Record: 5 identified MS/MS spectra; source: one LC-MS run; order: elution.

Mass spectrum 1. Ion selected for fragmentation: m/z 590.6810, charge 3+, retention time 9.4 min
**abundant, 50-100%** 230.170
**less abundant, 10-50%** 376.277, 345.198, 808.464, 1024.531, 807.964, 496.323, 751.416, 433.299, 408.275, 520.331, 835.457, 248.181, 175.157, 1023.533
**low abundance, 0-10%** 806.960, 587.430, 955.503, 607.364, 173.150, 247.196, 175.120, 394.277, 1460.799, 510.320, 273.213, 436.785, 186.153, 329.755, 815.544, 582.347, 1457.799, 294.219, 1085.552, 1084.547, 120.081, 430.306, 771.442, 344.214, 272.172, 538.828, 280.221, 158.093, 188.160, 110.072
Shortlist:
#1 (tmt)-K(tmt)VEGFGSSSGK(tmt), 99%
Calculated mass: 1769.0292 Da; Precursor error: -4.5 ppm; From protein: Peptidyl-prolyl cis-trans isomerase (ppiaa, A0A8M1PHT1); Taxon: Danio rerio; Precursor neutral mass: 1769.021 Da
Labelled peaks: imm F at 120.081, cleaved tag at 230.170, b1++ at 294.219, y1 at 376.277, b3++ at 408.275, y2 at 433.299, b4++ at 436.785, b5++ at 510.320, y3 at 520.331, b6++ at 538.828, b7++ at 582.347, b1 at 587.430, y4 at 607.364, y6 at 751.416, b3 at 815.544, y8 at 955.503, y9 at 1084.547, y9 13C at 1085.552

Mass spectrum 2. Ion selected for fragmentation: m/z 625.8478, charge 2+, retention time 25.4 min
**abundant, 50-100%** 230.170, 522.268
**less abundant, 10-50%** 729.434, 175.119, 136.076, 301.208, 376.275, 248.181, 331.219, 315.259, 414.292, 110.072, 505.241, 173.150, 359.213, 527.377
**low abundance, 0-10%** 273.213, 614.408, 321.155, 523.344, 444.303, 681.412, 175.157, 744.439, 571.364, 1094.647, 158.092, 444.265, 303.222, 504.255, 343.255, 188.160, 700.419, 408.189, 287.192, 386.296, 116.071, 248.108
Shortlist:
#1 (tmt)-ALLSDPSYR, 99%
Calculated mass: 1249.6869 Da; Precursor error: -4.7 ppm; From protein: Stress-induced-phosphoprotein 1 (stip1, Q5RKM3); Taxon: Danio rerio; Precursor neutral mass: 1249.681 Da
Labelled peaks: imm Y at 136.076, y1-NH3 at 158.092, y1 at 175.119, cleaved tag at 230.170, a1 at 273.213, b1 at 301.208, y2-NH3 at 321.155, a2 at 386.296, y3-NH3 at 408.189, b2 at 414.292, y4-H2O at 504.255, y4-NH3 at 505.241, y4 at 522.268, b3 at 527.377, b4 at 614.408, b5 at 729.434

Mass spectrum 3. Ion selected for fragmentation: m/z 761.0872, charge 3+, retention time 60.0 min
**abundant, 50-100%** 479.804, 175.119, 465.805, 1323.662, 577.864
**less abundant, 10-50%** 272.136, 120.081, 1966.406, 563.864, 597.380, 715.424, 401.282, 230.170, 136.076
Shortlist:
#1 (tmt)-EK(tmt)LEPVFQEYSALNR, 90%
Calculated mass: 2280.2520 Da; Precursor error: -5.3 ppm; From protein: Apolipoprotein A-Ia (apoa1a, O42363); Taxon: Danio rerio; Precursor neutral mass: 2280.240 Da
Labelled peaks: imm F at 120.081, imm Y at 136.076, y1 at 175.119, cleaved tag at 230.170, y2-NH3 at 272.136, b4++ at 479.804, b6++ at 577.864, b8++ at 715.424, y11 at 1323.662

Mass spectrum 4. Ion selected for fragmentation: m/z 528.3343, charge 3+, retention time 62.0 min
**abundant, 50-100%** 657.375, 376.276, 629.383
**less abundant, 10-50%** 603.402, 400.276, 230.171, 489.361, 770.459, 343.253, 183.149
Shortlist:
#1 (tmt)-IGQELPINIK(tmt), 99%
Calculated mass: 1581.9860 Da; Precursor error: -3.1 ppm; From protein: Cytosolic non-specific dipeptidase isoform X1 (cndp2, A0AC58HXJ6); Taxon: Danio rerio; Precursor neutral mass: 1581.981 Da
Labelled peaks: cleaved tag at 230.171, b1 at 343.253, y1 at 376.276, b2 at 400.276, y2 at 489.361, y3 at 603.402, a4 at 629.383, b4 at 657.375, b5 at 770.459

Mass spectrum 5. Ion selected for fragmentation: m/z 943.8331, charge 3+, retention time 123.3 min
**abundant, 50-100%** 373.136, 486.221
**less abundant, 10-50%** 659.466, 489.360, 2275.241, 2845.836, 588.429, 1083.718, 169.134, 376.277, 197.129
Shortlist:
#1 (ac)-SENILQDLEMVTC(cam)TAPVNIAVIK(tmt), 90%
Calculated mass: 2828.4867 Da; Precursor error: -3.2 ppm; From protein: Diphosphomevalonate decarboxylase (mvd, Q5U403); Taxon: Danio rerio; Precursor neutral mass: 2828.477 Da
Labelled peaks: int. PV-CO at 169.134, int. PV at 197.129, b3 at 373.136, y1 at 376.277, b4 at 486.221, y2 at 489.360, y3 at 588.429, y4 at 659.466

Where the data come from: Derived from Danio rerio. Experimental condition: material: testis; time: 21 days exposure. Proteolytic enzyme: trypsin. Instrument | Q Exactive.